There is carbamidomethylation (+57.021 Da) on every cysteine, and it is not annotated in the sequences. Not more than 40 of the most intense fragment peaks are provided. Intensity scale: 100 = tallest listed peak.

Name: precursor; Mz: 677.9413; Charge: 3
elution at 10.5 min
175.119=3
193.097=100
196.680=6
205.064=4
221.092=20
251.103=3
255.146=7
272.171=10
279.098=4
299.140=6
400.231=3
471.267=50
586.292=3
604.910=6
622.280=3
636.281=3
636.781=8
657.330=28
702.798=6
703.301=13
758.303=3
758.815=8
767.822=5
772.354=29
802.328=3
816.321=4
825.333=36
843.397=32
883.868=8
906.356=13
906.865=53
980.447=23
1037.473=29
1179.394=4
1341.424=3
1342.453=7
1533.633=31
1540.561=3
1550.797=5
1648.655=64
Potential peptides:
- GYYDEDS[+27.9949]HGHADADAQPR [0.85]
PTMs: formylation on S7 | Theoretical neutral mass: 2030.7991 Da | Error: +1.5 ppm | Backbone bonds with an ion: 14 of 17 | Protein's organism: Sordaria macrospora
Assigned peaks:
175.119=3 "y1"
193.097=100 "a2"
196.680=6 "unknown"
205.064=4 "unknown"
221.092=20 "b2"
251.103=3 "internal YD-CO"
255.146=7 "y2-NH3"
272.171=10 "y2"
279.098=4 "internal YD"
299.140=6 "unknown"
400.231=3 "y3"
471.267=50 "y4"
586.292=3 "y5"
604.910=6 "unknown"
622.280=3 "unknown"
636.281=3 "y12-H2O(2+)"
636.781=8 "unknown"
657.330=28 "y6"
702.798=6 "y13(2+)"
703.301=13 "unknown"
758.303=3 "y14-H2O(2+)"
758.815=8 "unknown"
767.822=5 "unknown"
772.354=29 "y7"
802.328=3 "unknown"
816.321=4 "y15-NH3(2+)"
825.333=36 "unknown"
843.397=32 "y8"
883.868=8 "unknown"
906.356=13 "y16(2+)"
906.865=53 "unknown"
980.447=23 "y9"
1037.473=29 "y10"
1179.394=4 "unknown"
1341.424=3 "unknown"
1342.453=7 "unknown"
1533.633=31 "y14"
1540.561=3 "unknown"
1550.797=5 "unknown"
1648.655=64 "y15"

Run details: Organism: Sordaria macrospora. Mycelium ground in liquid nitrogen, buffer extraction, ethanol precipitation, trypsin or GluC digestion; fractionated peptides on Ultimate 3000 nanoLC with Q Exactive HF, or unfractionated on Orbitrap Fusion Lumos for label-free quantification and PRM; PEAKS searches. Sample details: strain: R19027 (wild type); genotype: wild type; genome: PRJNA391581; material: mycelium; time: 7 days; medium: BMM liquid medium; method: trypsin digestion, pH 8. The digesting enzyme was trypsin.